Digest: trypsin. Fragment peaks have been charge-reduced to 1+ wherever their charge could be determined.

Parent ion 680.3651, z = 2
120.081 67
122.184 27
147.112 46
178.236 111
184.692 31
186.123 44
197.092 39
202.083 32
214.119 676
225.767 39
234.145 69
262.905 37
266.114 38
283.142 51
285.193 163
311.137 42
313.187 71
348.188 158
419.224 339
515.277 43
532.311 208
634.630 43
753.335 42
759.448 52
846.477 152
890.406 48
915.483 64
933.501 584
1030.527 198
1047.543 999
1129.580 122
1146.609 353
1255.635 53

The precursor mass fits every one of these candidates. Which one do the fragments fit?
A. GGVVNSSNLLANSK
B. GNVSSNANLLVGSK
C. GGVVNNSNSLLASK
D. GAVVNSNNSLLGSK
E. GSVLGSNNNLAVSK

GGVVNSSNLLANSK, option A.

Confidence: almost certain, 99%
Assignments: 147.112 [y(1)] | 234.145 [y(2)] | 348.188 [y(3)] | 419.224 [y(4)] | 532.311 [y(5)] | 759.448 [y(7)] | 846.477 [y(8)] | 933.501 [y(9)] | 1047.543 [y(10)] | 1146.609 [y(11)] | 214.119 [b(3)] | 313.187 [b(4)] | 515.277 [y(5)-17] | 915.483 [y(9)-18] | 1030.527 [y(10)-17] | 1129.580 [y(11)-17] | 186.123 [a(3)] | 285.193 [a(4)] | 202.083 [internal NS]